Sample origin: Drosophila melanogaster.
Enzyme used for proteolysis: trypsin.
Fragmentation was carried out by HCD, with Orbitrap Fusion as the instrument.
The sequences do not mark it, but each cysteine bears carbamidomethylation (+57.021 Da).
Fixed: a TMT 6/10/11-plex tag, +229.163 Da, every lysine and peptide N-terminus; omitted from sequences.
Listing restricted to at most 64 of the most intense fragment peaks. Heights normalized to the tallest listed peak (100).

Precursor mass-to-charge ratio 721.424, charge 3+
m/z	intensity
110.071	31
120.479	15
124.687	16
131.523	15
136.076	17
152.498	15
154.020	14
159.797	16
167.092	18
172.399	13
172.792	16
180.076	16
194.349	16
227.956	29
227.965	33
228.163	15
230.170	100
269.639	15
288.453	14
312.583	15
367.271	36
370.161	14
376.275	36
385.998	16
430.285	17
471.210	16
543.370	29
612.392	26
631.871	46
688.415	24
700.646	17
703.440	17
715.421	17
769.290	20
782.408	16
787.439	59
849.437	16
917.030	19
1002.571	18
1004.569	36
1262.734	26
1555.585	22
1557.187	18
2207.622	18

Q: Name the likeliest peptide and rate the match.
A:
#1 TVLEDLPSETDKK	very high

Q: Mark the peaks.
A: 376.275 [y1], 367.271 [y2(2+)], 1262.734 [y7], 631.871 [y7(2+)], 688.415 [y8(2+)], 430.285 [b2], 543.370 [b3], 787.439 [b5], 715.421 [prec-H2O(3+)], 230.170 [intact tag]

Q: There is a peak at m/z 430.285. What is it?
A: Peak at m/z 430.285, assigned b2: the first 2 residues (TV), charge 1+.

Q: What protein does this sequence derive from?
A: GH05406p (mRpS30, Q9VXP3), residues 103 to 115.

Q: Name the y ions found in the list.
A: y1, y2, y7 and y8.